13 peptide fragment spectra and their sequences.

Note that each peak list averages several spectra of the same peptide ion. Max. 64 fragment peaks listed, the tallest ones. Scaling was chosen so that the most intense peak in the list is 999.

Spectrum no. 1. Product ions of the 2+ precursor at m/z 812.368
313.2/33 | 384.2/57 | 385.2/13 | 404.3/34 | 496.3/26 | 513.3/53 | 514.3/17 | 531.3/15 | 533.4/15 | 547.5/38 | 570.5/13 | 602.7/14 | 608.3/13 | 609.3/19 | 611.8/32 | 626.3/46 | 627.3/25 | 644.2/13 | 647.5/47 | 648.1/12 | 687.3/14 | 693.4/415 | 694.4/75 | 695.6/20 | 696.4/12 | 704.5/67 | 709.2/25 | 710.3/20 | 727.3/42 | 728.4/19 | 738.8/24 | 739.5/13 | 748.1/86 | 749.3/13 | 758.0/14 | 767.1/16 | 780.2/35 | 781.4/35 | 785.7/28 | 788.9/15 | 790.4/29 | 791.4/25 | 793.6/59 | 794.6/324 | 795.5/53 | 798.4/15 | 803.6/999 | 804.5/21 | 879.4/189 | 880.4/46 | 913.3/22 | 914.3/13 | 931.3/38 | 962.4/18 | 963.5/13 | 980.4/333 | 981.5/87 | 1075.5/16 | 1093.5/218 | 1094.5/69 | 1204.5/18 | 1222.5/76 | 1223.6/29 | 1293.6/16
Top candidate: ESNAELTADC[Carbamidomethyl]ETKR
Confidence: 99%
Organism: Rattus norvegicus
Ion assignments:
ion	m/z
b3-H2O+	313.2
b4-H2O+	384.2
y3+	404.3
b5-H2O+	513.3
y10++	611.8
b6-H2O+	626.3
y11++	647.5
y5+	693.4
y5+ 13C	694.4
y12++	704.5
b7-H2O+	727.3
b7-H2O+ 13C	728.4
y13++	748.1
y6-H2O+	790.4
precursor-H2O++	803.6
y7+	879.4
y7+ 13C	880.4
b9-H2O+	913.3
b9+	931.3
y8+	980.4
y8+ 13C	981.5
y9+	1093.5
y9+ 13C	1094.5
y10+	1222.5
y10+ 13C	1223.6

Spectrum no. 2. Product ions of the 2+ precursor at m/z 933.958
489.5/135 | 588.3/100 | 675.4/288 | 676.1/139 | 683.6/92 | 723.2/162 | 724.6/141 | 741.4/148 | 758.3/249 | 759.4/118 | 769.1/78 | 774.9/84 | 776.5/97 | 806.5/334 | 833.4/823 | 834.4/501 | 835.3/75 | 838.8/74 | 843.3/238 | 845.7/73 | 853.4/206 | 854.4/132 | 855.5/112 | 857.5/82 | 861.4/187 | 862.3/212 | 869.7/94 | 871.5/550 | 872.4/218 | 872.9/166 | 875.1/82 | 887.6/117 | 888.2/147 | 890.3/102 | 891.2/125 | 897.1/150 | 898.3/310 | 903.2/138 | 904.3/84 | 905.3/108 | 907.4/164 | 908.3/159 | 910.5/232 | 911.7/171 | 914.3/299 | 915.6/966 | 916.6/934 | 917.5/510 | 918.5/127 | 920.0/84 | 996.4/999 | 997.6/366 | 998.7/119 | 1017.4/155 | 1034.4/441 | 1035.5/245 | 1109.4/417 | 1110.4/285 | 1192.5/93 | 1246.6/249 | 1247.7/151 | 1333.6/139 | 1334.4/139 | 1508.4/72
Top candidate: AGQYNSHLYGTSVQSVR
Confidence: 99%
Organism: Rattus norvegicus
Ion assignments:
ion	m/z
y5+	588.3
y6+	675.4
y13++	724.6
b7+	758.3
y7+	776.5
y8+	833.4
y8+ 13C	834.4
b8-H2O+	853.4
b8-H2O+ 13C	854.4
b8+	871.5
b8+ 13C	872.4
y16++	898.3
y9+	996.4
y9+ 13C	997.6
b9-NH3+	1017.4
b9+	1034.4
b9+ 13C	1035.5
y10+	1109.4
y10+ 13C	1110.4
b11+	1192.5
y11+	1246.6
y11+ 13C	1247.7
y12+	1333.6
y12+ 13C	1334.4

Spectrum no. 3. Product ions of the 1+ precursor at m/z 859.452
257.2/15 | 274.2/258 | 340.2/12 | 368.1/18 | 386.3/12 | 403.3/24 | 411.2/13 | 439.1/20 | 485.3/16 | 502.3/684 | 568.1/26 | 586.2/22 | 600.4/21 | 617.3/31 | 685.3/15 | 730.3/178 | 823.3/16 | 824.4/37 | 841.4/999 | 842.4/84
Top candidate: EIDVEVR
Confidence: 99%
Organism: Rattus norvegicus
Ion assignments:
ion	m/z
y2+	274.2
b4-H2O+	439.1
y4+	502.3
b5+	586.2
y5+	617.3
y6+	730.3
precursor-H2O+	841.4

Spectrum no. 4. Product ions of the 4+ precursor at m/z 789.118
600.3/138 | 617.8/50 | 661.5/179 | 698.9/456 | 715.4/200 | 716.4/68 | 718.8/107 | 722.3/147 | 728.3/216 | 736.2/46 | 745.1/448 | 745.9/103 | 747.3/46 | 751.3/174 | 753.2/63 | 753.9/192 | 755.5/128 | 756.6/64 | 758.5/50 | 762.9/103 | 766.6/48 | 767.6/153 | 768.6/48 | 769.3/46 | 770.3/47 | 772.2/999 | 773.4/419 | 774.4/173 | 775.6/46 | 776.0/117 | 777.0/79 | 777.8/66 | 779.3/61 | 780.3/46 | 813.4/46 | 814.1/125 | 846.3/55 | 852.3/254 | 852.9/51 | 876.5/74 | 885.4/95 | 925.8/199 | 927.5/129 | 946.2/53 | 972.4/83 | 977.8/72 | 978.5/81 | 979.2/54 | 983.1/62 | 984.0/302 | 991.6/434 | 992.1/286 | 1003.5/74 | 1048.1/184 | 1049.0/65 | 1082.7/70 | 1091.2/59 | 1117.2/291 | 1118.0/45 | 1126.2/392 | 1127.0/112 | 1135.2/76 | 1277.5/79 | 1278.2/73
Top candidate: C[Carbamidomethyl]NLGNLHTSHC[Carbamidomethyl]LASGEVMISSLGDPQGNGK
Confidence: 90%
Organism: Rattus norvegicus
Ion assignments:
ion	m/z
y6+	600.3
b18+++	661.5
y7+	715.4
y7+ 13C	716.4
b20+++	728.3
y15++	766.6
y8+	772.2
b23+++	814.1
b24+++	852.3
b16++	876.5
y9+	885.4
b17++	925.8
y10+	972.4
b18++	991.6
b19++	1048.1
b21-H2O++	1126.2
b21++	1135.2

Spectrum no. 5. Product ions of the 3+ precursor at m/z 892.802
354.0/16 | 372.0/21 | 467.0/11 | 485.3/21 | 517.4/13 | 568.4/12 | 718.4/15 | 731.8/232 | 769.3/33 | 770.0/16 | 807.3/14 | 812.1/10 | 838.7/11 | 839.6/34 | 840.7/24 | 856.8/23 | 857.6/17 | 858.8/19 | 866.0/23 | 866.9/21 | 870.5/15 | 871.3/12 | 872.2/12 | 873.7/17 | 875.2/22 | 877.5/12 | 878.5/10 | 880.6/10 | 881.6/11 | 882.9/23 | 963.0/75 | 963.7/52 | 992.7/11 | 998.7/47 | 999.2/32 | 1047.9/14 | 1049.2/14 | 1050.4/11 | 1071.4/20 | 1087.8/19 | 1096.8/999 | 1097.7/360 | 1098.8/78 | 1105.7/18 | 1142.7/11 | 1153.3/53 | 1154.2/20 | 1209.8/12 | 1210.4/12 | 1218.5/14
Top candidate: EEIIPVAPDYDKSGEYPFPLIKR
Confidence: 90%
Organism: Rattus norvegicus
Ion assignments:
ion	m/z
b3+	372.0
b4+	485.3
y19+++	731.8
y20+++	769.3
y14++	856.8
y16++	963.0
y17++	998.7
y19++	1096.8
y20++	1153.3

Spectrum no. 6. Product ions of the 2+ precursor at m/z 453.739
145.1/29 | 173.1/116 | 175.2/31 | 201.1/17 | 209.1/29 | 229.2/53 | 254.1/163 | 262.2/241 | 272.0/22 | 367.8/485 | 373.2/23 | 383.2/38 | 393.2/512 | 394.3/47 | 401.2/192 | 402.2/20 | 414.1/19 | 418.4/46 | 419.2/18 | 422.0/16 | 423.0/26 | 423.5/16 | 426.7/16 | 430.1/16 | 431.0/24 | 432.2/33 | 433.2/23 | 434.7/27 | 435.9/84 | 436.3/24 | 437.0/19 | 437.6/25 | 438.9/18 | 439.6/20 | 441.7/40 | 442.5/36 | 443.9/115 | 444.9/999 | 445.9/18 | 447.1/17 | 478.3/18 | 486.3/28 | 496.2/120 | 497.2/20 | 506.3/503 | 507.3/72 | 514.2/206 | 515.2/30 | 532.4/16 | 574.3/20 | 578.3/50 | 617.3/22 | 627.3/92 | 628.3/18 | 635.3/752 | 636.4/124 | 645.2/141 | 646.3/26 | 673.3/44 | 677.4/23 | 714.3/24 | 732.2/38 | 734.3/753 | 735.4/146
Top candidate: ATVEIMSR
Confidence: 99%
Organism: Rattus norvegicus
Ion assignments:
ion	m/z
a2+	145.1
b2+	173.1
y1+	175.2
b3-H2O+	254.1
y2+	262.2
y6++	367.8
a4+	373.2
b4-H2O+	383.2
y3+	393.2
y3+ 13C	394.3
b4+	401.2
b4+ 13C	402.2
precursor-H2O++	444.9
a5+	486.3
b5-H2O+	496.2
b5-H2O+ 13C	497.2
y4+	506.3
y4+ 13C	507.3
b5+	514.2
b5+ 13C	515.2
b6-H2O+	627.3
b6-H2O+ 13C	628.3
y5+	635.3
y5+ 13C	636.4
b6+	645.2
b6+ 13C	646.3
b7-H2O+	714.3
y6+	734.3
y6+ 13C	735.4

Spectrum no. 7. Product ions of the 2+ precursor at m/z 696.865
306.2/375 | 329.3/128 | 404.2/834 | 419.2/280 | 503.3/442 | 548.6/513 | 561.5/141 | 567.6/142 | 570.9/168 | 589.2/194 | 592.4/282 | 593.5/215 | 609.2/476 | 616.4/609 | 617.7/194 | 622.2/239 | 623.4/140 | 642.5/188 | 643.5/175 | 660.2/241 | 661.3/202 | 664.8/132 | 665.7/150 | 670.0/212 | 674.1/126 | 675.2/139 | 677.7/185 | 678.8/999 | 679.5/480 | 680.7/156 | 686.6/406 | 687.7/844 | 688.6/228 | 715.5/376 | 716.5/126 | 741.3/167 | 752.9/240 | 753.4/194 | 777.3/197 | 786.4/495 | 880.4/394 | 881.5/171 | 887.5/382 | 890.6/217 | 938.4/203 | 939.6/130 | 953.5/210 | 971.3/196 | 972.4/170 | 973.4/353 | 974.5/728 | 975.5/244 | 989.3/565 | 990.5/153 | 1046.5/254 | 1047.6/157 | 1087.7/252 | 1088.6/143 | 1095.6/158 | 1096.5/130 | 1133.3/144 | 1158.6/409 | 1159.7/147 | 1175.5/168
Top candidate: CMALSTAVLVGEAK
Confidence: 99%
Organism: Rattus norvegicus
Ion assignments:
ion	m/z
b3+	306.2
y4+	404.2
b4+	419.2
y5+	503.3
b6-H2O+	589.2
y6+	616.4
b7-H2O+	660.2
precursor-H2O++	687.7
y7+	715.5
y7+ 13C	716.5
b8+	777.3
y8+	786.4
y9+	887.5
y10+	974.5
y10+ 13C	975.5
b11+	1046.5
b11+ 13C	1047.6
y11+	1087.7
y11+ 13C	1088.6
y12+	1158.6
y12+ 13C	1159.7
b12+	1175.5

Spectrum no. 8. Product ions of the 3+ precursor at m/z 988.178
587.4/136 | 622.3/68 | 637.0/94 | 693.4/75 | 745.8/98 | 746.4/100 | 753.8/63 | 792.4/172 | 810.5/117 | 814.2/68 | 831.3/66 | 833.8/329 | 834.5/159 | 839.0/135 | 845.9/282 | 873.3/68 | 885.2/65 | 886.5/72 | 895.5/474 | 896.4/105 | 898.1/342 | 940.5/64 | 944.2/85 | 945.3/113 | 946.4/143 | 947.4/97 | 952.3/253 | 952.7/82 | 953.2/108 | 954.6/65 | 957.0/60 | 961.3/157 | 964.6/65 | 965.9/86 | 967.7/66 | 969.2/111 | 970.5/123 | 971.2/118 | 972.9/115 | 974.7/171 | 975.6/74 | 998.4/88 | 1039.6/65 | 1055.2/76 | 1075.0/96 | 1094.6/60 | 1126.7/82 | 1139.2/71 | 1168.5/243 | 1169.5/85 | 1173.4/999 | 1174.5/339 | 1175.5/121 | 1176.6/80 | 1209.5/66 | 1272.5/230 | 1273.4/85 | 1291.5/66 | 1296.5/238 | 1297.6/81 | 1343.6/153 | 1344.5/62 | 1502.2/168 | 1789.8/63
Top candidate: GC[Carbamidomethyl]VQQLQAIGLQPLLAVPTEEEPDSAAK
Confidence: 90%
Organism: Rattus norvegicus
Ion assignments:
ion	m/z
y11++	587.4
b14++	753.8
b15++	810.5
b7+	814.2
y16++	833.8
b16++	845.9
b8+	885.2
b17-H2O++	886.5
b17++	895.5
y17++	898.1
b18++	944.2
y18++	954.6
b9+	998.4
y20++	1039.6
y21++	1075.0
y22++	1139.2
b11+	1168.5
b11+ 13C	1169.5
y11+	1173.4
y11+ 13C	1174.5
y12+	1272.5
y12+ 13C	1273.4
b12+	1296.5
b12+ 13C	1297.6
y13+	1343.6
y13+ 13C	1344.5
b17+	1789.8

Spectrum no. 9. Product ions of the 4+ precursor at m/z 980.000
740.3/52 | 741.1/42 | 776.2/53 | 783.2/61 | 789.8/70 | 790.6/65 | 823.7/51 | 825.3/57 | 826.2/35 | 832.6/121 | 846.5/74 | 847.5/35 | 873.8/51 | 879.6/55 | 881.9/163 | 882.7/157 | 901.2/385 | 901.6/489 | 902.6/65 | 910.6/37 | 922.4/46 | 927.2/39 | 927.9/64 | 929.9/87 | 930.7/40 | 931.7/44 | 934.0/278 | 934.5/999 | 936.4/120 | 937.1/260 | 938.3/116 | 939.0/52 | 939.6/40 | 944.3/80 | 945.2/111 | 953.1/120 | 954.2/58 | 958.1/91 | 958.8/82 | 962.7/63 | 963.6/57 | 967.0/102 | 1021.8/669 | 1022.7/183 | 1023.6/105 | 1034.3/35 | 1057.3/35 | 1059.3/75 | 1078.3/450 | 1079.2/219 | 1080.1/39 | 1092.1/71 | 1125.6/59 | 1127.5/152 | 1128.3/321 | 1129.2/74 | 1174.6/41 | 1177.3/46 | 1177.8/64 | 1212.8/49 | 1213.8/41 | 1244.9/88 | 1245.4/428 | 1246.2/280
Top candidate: ALPDFTGVQTHDPNAVVIGLAPEHFHYQLLNEAFR
Confidence: 99%
Organism: Rattus norvegicus
Ion assignments:
ion	m/z
b16++	832.6
b17++	881.9
y14++	901.2
y15++	936.4
b19-H2O++	958.1
b19++	967.0
y17++	1021.8
y18++	1078.3
y19++	1127.5
y33+++	1245.4

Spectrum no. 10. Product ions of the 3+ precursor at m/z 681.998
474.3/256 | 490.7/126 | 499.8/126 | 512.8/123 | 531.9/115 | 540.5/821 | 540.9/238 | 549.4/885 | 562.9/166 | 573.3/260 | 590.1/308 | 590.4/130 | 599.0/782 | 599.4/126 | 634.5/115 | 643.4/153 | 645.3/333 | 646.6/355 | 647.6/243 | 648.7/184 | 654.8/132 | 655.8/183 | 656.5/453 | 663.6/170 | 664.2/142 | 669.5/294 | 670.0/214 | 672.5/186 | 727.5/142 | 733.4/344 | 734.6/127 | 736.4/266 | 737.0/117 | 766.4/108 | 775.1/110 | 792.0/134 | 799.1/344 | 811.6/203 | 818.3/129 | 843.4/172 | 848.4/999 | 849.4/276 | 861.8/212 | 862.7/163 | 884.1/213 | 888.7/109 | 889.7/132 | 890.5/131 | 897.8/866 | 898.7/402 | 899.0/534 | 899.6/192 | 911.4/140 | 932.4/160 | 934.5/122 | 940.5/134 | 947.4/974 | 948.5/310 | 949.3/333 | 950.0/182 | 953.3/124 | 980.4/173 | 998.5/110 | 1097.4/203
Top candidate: DNFAHVQVSVVDC[Carbamidomethyl]PDLTK
Confidence: 99%
Organism: Rattus norvegicus
Ion assignments:
ion	m/z
b9++	499.8
b10++	549.4
y5+	573.3
b11++	599.0
b12++	656.5
y6+	733.4
y6+ 13C	734.6
b13++	736.4
y14++	799.1
y7+	848.4
y7+ 13C	849.4
b8+	911.4
y8+	947.4
y8+ 13C	948.5
b17++	949.3
b9+	998.5
b10+	1097.4

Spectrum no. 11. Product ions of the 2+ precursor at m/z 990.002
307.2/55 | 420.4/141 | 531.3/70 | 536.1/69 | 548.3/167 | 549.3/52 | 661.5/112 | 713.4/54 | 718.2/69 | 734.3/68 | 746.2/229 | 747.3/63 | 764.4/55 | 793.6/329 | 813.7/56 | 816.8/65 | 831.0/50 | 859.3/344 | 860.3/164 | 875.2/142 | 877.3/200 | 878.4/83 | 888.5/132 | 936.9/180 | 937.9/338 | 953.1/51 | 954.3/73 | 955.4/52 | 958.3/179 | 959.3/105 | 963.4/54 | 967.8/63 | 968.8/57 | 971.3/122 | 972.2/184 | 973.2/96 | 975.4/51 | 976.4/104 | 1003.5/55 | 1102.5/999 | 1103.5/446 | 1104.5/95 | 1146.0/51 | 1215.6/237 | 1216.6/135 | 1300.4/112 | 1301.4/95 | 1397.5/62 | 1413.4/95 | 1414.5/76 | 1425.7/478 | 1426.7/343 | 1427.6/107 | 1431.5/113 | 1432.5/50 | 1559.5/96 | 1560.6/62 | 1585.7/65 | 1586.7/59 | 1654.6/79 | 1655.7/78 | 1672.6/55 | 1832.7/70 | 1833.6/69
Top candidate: ETYC[Carbamidomethyl]PLIVDNLLQLC[Carbamidomethyl]K
Confidence: 99%
Organism: Rattus norvegicus
Ion assignments:
ion	m/z
y2+	307.2
y3+	420.4
y4-NH3+	531.3
b4-H2O+	536.1
y4+	548.3
y4+ 13C	549.3
y5+	661.5
y12++	713.4
b6-H2O+	746.2
b6-H2O+ 13C	747.3
b6+	764.4
y13++	793.6
b7-H2O+	859.3
b7-H2O+ 13C	860.3
y14++	875.2
b7+	877.3
b7+ 13C	878.4
y7+	888.5
b8-H2O+	958.3
b8-H2O+ 13C	959.3
b8+	976.4
y8+	1003.5
y9+	1102.5
y9+ 13C	1103.5
y10+	1215.6
y10+ 13C	1216.6
b11-H2O+	1300.4
b11-H2O+ 13C	1301.4
y12+	1425.7
y12+ 13C	1426.7
b12+	1431.5
b12+ 13C	1432.5
b13+	1559.5
b13+ 13C	1560.6
y13+	1585.7
y13+ 13C	1586.7
b14-H2O+	1654.6
b14+	1672.6
b15+	1832.7
b15+ 13C	1833.6

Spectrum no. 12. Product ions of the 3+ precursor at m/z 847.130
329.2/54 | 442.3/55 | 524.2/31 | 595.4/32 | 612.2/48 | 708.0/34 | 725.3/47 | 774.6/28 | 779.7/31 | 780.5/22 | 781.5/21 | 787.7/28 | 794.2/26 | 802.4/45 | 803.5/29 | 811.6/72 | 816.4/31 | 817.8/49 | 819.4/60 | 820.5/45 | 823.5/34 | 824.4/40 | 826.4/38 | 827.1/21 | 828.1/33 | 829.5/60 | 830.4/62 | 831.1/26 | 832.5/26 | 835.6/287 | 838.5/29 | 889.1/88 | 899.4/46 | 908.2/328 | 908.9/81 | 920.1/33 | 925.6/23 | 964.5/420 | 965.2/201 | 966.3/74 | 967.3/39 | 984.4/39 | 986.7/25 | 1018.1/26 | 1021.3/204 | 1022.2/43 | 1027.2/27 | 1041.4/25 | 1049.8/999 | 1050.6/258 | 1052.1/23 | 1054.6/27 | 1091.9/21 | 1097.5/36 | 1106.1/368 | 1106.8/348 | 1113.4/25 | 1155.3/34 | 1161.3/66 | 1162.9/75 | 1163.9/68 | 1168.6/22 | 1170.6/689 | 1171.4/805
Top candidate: AQELGLLQEYLLALTTEDHLLR
Confidence: 90%
Ion assignments:
ion	m/z
b3+	329.2
y13++	779.7
b8-H2O+ or y14-NH3++	835.6
y15++	908.2
y16++	964.5
y17++	1021.3
y18++	1049.8
y19++	1106.1
y10+	1168.6
y20++	1170.6

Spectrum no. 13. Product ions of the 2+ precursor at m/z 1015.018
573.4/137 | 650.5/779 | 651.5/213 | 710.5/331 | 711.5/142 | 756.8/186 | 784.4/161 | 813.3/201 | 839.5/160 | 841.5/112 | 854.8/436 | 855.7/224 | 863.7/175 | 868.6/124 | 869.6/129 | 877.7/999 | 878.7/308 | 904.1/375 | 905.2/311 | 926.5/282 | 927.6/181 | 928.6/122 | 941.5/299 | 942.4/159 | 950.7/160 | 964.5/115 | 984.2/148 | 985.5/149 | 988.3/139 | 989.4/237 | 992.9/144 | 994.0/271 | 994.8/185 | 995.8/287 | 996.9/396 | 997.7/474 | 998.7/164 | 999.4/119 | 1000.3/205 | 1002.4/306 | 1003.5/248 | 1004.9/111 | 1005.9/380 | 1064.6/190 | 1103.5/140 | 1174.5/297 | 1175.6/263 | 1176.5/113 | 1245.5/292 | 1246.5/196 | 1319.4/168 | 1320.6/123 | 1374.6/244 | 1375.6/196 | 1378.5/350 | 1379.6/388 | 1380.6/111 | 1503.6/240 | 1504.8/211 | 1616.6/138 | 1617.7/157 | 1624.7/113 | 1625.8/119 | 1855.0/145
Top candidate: FKHLEEAFTSEHWLVR
Confidence: 99%
Ion assignments:
ion	m/z
y4+	573.4
y5+	710.5
y5+ 13C	711.5
b6+	784.4
y6+	839.5
y14++	877.7
y7+	926.5
y7+ 13C	927.6
y15++	941.5
b8+	1002.4
b8+ 13C	1003.5
precursor-H2O++	1005.9
b9+	1103.5
y9+	1174.5
y9+ 13C	1175.6
y10+	1245.5
y10+ 13C	1246.5
b11+	1319.4
b11+ 13C	1320.6
y11+	1374.6
y11+ 13C	1375.6
y12+	1503.6
y13+	1616.6
y13+ 13C	1617.7
b13-H2O+	1624.7
b13-H2O+ 13C	1625.8

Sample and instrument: This sample is of Rattus norvegicus origin. Fragmentation used: CID. The fragment scans are low resolution (about ±0.5 m/z).